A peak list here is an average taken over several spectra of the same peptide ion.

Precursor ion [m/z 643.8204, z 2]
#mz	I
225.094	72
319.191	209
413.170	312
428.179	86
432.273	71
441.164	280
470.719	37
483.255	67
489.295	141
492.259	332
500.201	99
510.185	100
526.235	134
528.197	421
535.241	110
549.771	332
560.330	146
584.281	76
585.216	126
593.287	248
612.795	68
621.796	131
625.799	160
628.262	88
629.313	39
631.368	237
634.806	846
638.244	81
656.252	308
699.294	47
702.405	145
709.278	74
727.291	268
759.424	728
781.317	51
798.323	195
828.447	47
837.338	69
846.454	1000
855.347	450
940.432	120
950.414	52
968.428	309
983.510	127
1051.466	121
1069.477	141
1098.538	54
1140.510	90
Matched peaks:
y3 +TAK	319.191
y4 +L	432.273
y5 +G	489.295
y6 +A	560.330
y7 +A	631.368
y8 +A	702.405
y9 +G	759.424
y10 +S	846.454
y11 +H	983.510
y11 2+	492.259
y12 +D	1098.538
y12 2+	549.771
y13 2+ +S	593.287
b4	441.164
b5 +S	528.197
b6 +G	585.216
b7 +A	656.252
b8 +A	727.291
b9 +A	798.323
b10 +G	855.347
b10 2+	428.179
b11 +L	968.428
b12 +T	1069.477
b12 2+	535.241
b13 +A	1140.510
y10-H2O	828.447
y11-H2O 2+	483.255
y13-H2O 2+	584.281
b5-H2O	510.185
b7-H2O	638.244
b8-H2O	709.278
b10-H2O	837.338
b11-H2O	950.414
b12-H2O	1051.466
b12-H2O 2+	526.235
a4	413.170
a5	500.201
a7	628.262
a8	699.294
a11	940.432
p-H2O 2+	634.806
internal HS	225.094
What it could be:
#1 TSDHSGAAAGLTAK | confident, 99%
PTMs: none
Formula: C52H87N17O21
Stretches of unproven order: none

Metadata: The material is from Zea mays. The fragments were produced by CID.